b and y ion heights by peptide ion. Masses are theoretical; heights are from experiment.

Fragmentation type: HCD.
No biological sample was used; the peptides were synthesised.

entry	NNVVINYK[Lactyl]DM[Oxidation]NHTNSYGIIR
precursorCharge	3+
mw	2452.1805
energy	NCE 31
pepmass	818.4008
mass/charge  RA           annotation
--------------------------------------
229.093      999          b2
328.162      882          b3
818.891      530          y13^2
175.119      374          y1
1013.986     280          y16^2
427.230      244          b4
957.444      192          y15^2
1060.553     140          y9
1063.520     130          y17^2
288.203      119          y2
822.447      103          y7
923.495      99           y8
708.404      85           y6
900.423      80           y14^2
621.372      76           y5
1113.055     74           y18^2
916.915      69           b15^2
1174.596     65           y10
661.320      58           y11^2
718.833      56           y12^2
530.780      55           y9^2
1321.632     43           y11
458.309      40           y4
509.272      16           b8^2
765.854      11           b12^2
540.314      6            b5
1436.659     5            y12
816.378      5            b13^2

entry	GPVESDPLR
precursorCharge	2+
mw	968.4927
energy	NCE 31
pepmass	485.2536
mass/charge  RA           annotation
--------------------------------------
155.081      999          b2
716.357      636          y6
385.256      618          y3
175.119      497          y1
587.315      329          y5
815.426      251          y7
254.150      247          b3
470.225      100          b5
288.203      91           y2
500.283      86           y4
408.217      39           y7^2

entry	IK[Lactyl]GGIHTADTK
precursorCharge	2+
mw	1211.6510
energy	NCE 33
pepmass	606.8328
mass/charge  RA           annotation
--------------------------------------
899.458      999          y9
248.160      455          y2
550.291      433          y10^2
965.505      287          b9
672.331      210          y6
314.207      200          b2
1099.574     139          y10
535.272      112          y5
428.250      95           b4
147.113      88           y1
842.437      84           y8
434.225      70           y4
678.393      68           b6
371.229      53           b3
785.415      35           y7
483.256      32           b9^2
450.233      32           y9^2
363.187      32           y3

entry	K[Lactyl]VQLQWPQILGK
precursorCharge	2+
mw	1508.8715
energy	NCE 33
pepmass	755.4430
mass/charge  RA           annotation
--------------------------------------
655.414      999          y6
428.250      483          b3
841.493      405          y7
300.192      381          b2
317.218      367          y3
204.134      345          y2
1210.694     248          y10
1082.636     193          y9
952.525      179          b7
1193.668     163          b9
147.113      153          y1
541.334      153          b4
430.302      152          y4
969.552      142          y8
855.472      106          b6
558.361      92           y5
1309.763     76           y11
597.338      75           b9^2
669.393      56           b5
1080.584     24           b8